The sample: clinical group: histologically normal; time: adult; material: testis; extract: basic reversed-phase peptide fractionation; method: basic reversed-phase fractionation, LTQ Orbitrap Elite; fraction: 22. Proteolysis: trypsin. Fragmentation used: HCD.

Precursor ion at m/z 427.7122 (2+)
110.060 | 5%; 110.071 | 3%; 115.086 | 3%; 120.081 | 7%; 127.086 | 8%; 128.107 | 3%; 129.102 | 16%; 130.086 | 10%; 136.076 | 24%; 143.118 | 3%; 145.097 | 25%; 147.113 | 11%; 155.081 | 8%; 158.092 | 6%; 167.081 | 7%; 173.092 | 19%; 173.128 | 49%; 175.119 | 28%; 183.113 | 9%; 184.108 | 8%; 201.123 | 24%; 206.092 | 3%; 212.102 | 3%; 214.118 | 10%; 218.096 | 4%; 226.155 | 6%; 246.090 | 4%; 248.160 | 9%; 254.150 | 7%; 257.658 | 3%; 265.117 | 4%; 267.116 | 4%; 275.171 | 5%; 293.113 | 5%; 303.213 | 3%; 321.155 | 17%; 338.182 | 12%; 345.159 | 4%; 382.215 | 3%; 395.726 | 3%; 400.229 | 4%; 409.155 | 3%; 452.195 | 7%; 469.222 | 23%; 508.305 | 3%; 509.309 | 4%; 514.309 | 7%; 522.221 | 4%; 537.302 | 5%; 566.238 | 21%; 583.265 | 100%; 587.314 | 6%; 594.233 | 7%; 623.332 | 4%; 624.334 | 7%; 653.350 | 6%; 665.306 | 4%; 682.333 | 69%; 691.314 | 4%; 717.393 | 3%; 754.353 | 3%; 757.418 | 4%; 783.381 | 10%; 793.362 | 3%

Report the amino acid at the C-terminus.
Residue: arginine (R).

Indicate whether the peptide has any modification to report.
None to report.

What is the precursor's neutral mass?
Evaluating 2 × (m/z − 1.00728) gives 853.410 Da.

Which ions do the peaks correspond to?
y1 +R	175.119
y2 +Y	338.182
y3 +M	469.222
y4 +N	583.265
y5 +V	682.333
y6 +T	783.381
b2 +AT	173.092
y1-NH3	158.092
y2-NH3	321.155
y3-NH3	452.195
y4-NH3	566.238
y5-NH3	665.306
b2-H2O	155.081
b3-H2O	254.150
a2	145.097
int. TV-CO	173.128
int. TV-H2O	183.113
int. TV	201.123
int. VN	214.118
int. NM-CO	218.096
int. NM	246.090
int. VNM	345.159
int. NMY	409.155
imm. Y	136.076

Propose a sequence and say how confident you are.
  ATVNMYR	99%

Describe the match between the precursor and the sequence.
Error in ppm: -2.1 (calculated m/z 427.7131).

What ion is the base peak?
m/z 583.265 is assigned as y4, that is, the last 4 residues (NMYR), charge 1+.

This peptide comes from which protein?
Intraflagellar transport protein 172 homolog (IFT172, Q9UG01), residues 1060 to 1066.